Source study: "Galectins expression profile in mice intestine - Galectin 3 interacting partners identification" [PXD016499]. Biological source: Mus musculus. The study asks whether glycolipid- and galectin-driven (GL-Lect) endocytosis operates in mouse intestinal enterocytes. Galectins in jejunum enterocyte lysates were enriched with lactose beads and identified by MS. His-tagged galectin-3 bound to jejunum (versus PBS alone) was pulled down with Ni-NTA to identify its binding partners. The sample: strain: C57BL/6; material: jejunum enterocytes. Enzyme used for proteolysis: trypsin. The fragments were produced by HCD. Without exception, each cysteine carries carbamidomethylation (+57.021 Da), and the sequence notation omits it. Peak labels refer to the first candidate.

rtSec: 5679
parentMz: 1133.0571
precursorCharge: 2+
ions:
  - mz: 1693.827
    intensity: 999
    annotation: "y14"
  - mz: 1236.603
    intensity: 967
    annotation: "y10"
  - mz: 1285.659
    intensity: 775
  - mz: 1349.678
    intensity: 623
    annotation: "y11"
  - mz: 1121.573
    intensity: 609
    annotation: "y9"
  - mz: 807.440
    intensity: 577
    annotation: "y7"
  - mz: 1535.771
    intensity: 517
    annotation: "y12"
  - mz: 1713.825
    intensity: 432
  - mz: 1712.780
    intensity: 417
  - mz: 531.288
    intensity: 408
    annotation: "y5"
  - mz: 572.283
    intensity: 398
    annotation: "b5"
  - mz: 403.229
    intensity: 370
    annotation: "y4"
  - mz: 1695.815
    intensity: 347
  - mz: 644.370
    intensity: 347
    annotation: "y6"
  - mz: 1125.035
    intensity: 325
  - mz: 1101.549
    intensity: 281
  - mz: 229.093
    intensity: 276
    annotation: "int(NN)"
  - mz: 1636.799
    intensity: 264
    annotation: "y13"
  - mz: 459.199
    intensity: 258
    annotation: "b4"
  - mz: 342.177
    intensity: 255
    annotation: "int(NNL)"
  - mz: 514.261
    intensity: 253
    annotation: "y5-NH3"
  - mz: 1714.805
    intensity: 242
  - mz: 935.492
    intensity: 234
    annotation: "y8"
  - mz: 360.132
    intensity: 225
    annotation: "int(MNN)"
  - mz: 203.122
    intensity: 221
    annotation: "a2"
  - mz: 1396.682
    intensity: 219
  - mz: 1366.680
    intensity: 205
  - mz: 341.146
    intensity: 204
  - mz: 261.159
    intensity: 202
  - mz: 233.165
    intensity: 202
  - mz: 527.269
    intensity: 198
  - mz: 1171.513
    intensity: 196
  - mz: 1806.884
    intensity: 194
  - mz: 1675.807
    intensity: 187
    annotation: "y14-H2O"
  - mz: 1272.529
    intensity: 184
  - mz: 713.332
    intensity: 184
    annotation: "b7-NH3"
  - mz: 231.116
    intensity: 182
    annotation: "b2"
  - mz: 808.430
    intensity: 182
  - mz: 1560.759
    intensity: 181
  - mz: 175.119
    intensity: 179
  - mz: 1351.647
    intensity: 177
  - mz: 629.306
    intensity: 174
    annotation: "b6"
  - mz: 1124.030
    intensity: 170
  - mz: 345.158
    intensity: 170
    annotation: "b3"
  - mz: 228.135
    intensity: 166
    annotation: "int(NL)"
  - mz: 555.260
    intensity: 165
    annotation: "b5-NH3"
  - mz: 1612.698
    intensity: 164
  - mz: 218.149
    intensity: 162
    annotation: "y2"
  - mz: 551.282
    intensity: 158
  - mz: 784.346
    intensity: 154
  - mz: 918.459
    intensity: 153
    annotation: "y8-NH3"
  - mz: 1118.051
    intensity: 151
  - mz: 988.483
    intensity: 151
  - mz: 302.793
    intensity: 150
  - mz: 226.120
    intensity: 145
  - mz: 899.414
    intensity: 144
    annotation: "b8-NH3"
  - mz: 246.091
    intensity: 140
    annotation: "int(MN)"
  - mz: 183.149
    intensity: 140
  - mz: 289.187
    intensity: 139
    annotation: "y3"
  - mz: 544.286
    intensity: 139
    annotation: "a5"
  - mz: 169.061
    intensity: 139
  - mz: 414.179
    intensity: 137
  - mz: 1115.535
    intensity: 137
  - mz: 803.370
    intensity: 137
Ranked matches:
- VMNNLGTWIDWQYLQNAAK (99%)
Modifications: none
Elemental formula: C103H153N27O29S
Calculated monoisotopic mass: 2264.1048 Da
Precursor error: -2.3 ppm
Explained intensity: 58%
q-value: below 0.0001
From protein: E3 ubiquitin-protein ligase ARIH2 (Arih2, Q9Z1K6)
Residues: 396-414
Species: Mus musculus
Precursor neutral mass: 2264.100 Da